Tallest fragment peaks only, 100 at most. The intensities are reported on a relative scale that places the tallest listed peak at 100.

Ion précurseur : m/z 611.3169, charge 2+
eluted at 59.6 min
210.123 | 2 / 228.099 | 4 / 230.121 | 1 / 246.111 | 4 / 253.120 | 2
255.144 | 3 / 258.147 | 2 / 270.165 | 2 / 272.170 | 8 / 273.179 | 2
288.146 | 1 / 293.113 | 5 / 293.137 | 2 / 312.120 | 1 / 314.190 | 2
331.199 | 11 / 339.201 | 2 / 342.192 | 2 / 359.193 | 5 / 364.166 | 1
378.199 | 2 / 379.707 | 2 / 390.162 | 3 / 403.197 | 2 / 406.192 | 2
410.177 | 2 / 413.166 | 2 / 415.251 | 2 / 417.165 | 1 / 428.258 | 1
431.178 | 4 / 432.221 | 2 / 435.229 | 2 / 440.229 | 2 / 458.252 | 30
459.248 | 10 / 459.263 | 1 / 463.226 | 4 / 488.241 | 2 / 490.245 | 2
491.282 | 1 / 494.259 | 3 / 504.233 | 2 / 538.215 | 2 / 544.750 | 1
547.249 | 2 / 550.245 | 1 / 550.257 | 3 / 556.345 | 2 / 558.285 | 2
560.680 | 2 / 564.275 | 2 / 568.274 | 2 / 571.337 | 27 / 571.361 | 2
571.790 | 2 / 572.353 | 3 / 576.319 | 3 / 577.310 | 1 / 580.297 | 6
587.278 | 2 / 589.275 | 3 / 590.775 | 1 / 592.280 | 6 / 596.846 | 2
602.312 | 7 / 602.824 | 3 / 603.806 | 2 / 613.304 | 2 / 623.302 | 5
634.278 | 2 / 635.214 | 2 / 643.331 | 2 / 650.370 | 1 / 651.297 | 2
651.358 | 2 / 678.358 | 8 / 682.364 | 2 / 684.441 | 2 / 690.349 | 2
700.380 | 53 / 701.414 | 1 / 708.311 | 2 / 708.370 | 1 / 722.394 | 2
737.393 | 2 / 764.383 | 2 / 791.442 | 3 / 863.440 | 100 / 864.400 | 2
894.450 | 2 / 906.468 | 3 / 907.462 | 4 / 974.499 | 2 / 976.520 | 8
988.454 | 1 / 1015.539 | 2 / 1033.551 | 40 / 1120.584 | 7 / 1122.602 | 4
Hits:
* TSGIYEIWPR (high, 99%)
Formula: C57H84N14O16; Calculated monoisotopic mass: 1220.6190 Da; Precursor error: +0.2 ppm; Share of listed intensity explained: 66%; Backbone bonds with an ion: 8 of 9; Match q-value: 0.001
Identified fragments:
b(3)-H2O	228.099
b(3)	246.111
y(2)-NH3	255.144
internal SGI	258.147
y(2)	272.170
internal YE	293.113
a(4)	331.199
b(4)	359.193
y(6) 2+	432.221
y(3)	458.252
y(4)	571.337
internal YEIW	592.280
precursor-H2O 2+	602.312
a(6)	623.302
b(6)	651.297
y(5)-H2O	682.364
y(5)	700.380
b(7)	764.383
y(6)	863.440
y(7)	976.520
y(8)-H2O	1015.539
y(8)	1033.551
y(9)	1120.584

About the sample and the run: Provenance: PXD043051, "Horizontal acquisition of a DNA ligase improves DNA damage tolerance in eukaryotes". Sample source (organism): Adineta vaga. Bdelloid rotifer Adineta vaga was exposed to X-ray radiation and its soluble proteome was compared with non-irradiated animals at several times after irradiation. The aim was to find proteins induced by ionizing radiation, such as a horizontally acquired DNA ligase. The proteins had been digested by trypsin. The spectra were recorded on timsTOF Pro.